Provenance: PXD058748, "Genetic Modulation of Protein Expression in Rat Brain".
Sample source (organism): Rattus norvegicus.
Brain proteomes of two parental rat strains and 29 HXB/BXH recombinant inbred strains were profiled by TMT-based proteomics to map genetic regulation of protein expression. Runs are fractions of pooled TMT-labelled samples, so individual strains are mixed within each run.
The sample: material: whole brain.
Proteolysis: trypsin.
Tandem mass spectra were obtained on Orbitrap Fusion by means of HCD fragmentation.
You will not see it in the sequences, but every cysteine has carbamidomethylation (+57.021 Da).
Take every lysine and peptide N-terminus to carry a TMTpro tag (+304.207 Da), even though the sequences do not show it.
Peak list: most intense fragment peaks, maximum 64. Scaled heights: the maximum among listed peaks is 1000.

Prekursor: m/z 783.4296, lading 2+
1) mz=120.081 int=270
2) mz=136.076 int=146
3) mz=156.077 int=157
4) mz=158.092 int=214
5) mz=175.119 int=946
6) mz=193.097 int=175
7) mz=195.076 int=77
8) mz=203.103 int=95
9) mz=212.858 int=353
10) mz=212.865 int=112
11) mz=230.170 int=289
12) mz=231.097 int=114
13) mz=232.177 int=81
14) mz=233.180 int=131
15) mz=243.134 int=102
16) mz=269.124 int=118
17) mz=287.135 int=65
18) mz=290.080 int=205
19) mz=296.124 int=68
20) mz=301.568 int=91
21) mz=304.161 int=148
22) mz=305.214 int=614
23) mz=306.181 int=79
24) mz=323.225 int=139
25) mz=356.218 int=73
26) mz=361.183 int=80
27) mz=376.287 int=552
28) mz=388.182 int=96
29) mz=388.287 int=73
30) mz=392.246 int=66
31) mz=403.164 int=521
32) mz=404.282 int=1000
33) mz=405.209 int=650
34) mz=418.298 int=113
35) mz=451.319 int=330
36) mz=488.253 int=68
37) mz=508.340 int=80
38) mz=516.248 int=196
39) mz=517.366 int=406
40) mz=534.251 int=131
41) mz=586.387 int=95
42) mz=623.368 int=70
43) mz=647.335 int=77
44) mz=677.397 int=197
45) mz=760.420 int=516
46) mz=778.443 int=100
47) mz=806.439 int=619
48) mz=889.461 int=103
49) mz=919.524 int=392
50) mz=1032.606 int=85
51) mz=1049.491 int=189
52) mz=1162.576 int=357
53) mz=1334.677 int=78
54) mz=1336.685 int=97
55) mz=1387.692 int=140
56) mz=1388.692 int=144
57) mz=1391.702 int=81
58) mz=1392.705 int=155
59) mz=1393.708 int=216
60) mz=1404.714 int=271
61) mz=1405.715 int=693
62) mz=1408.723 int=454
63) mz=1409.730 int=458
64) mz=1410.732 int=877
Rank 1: VICELLETER (prob. 0.99)
Modifications: only the fixed ones | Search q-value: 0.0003 | From protein: TIAM Rac1 associated GEF 1 (Tiam1, A0ABK0LCY7) | Organism: Rattus norvegicus
Fragment annotation: 404.282 b1, 175.119 y1, 405.209 y3, 806.439 b4, 305.214 intact tag, 376.287 a1, 403.164 internal ICE, 760.420 y6, 517.366 b2, 919.524 b5, 1162.576 y9, 158.092 y1-NH3, 290.080 internal CE, 677.397 b3, 516.248 internal ICEL, 1049.491 y8, 304.161 y2, 534.251 y4, 231.097 internal ET, 889.461 y7, 243.134 internal EL, 778.443 a4, 388.182 y3-NH3, 203.103 internal ET-CO, 1032.606 b6, 647.335 y5, 356.218 internal ELL, 287.135 y2-NH3